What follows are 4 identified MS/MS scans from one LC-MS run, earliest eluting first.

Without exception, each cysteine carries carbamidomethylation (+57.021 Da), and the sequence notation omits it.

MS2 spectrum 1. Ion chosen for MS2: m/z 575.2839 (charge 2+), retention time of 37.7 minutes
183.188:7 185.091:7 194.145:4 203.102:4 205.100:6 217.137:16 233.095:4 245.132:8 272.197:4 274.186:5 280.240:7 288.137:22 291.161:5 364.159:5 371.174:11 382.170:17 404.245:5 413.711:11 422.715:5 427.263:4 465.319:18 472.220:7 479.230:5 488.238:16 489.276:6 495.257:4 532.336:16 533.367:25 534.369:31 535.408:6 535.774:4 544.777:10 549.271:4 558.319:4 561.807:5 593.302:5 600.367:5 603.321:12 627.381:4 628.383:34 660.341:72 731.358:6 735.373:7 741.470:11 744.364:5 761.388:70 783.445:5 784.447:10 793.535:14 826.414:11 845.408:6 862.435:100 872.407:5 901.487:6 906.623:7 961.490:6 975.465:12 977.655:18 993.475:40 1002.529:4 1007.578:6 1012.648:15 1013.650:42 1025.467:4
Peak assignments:
mz,ion
274.186,y2
489.276,y4
603.321,y5
660.341,y6
761.388,y7
862.435,y8
993.475,y9
288.137,b2
744.364,y7-NH3
845.408,y8-NH3
422.715,y8-H2O++
488.238,y9-H2O++
371.174,b3-H2O
472.220,b4-H2O
185.091,internal TT-H2O
203.102,internal TT
205.100,internal MT-CO
233.095,internal MT
Potential peptides:
1. (carb)-LMTTGNNTVR (prob. 90%)
Molecular formula: C45H80N16O17S
Source protein: Ubiquitin-conjugating enzyme E2 Z (UBE2Z, Q9H832)

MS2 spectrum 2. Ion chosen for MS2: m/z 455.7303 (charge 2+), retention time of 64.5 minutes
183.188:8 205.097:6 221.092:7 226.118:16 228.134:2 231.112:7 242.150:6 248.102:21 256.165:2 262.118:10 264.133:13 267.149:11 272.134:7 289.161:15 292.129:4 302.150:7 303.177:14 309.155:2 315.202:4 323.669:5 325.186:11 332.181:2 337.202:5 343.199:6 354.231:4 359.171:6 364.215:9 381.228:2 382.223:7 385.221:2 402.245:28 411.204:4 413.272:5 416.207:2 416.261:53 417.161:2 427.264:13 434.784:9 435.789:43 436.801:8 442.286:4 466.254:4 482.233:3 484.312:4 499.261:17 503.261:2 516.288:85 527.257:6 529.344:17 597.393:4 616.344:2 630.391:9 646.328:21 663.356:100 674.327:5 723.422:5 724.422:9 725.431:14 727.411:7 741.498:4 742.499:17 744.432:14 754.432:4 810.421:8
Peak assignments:
mz,ion
289.161,y2
402.245,y3
516.288,y4
663.356,y5
332.181,y5++
810.421,y6
248.102,b2
272.134,y2-NH3
385.221,y3-NH3
499.261,y4-NH3
646.328,y5-NH3
323.669,y5-NH3++
228.134,internal NL
262.118,internal FN
Potential peptides:
1. (carb)-GFFNLNR (prob. 99%)
Molecular formula: C41H59N13O11
Source protein: Unconventional myosin-XVIIIa (MYO18A, Q92614)

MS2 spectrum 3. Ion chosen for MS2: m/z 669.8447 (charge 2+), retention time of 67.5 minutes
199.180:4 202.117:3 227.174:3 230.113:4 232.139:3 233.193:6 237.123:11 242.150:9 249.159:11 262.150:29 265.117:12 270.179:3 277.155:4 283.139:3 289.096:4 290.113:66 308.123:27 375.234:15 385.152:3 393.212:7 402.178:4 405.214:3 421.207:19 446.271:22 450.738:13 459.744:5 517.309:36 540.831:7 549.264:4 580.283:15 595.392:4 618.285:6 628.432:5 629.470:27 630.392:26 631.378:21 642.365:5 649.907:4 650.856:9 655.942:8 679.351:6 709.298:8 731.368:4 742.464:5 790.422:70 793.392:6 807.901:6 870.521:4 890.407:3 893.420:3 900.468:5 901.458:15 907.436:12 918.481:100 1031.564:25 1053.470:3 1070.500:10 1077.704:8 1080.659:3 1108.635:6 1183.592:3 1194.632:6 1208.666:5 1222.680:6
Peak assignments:
mz,ion
262.150,y2
375.234,y3
446.271,y4
517.309,y5
630.392,y6
790.422,y7
918.481,y8
459.744,y8++
1031.564,y9
1194.632,y10
308.123,b2
421.207,b3
549.264,b4
709.298,b5
893.420,b7
900.468,y8-H2O
901.458,y8-NH3
450.738,y8-H2O++
290.113,b2-H2O
393.212,a3
242.150,internal IQ
249.159,internal YI-CO
277.155,internal YI
289.096,internal QC
402.178,internal IQC
405.214,internal YIQ
Potential peptides:
1. (carb)-TYIQCIAAISR (prob. 99%)
Molecular formula: C57H95N17O18S
Source protein: Cullin-associated NEDD8-dissociated protein 1 (CAND1, Q86VP6)

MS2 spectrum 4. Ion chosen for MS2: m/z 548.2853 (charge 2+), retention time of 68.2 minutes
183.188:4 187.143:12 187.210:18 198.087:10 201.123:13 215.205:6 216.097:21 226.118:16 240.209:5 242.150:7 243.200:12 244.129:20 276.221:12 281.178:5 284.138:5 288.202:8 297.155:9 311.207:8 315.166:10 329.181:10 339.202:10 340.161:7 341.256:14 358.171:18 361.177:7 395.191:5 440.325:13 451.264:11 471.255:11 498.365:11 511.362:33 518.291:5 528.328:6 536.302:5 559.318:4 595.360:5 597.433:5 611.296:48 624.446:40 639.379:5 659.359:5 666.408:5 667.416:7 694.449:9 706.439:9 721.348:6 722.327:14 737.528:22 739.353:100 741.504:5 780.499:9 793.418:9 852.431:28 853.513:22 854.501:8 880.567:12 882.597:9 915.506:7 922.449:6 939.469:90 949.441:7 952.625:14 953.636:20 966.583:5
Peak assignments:
mz,ion
288.202,y2
451.264,y3
611.296,y4
739.353,y5
852.431,y6
939.469,y7
244.129,b2
722.327,y5-NH3
922.449,y7-NH3
226.118,b2-H2O
339.202,b3-H2O
329.181,internal SIQ
Potential peptides:
1. (carb)-LSIQCYLR (prob. 99%)
Molecular formula: C47H78N14O14S
Source protein: Hydroxymethylglutaryl-CoA synthase, mitochondrial (HMGCS2, P54868)

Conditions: Material from Homo sapiens was analysed. Recorded for this sample: strain: BT-474; material: cultured breast cancer cells; extract: full proteome, hydrophilic strong anion exchange fractionation; fraction: 2. Enzyme: trypsin. Precursors were fragmented using HCD.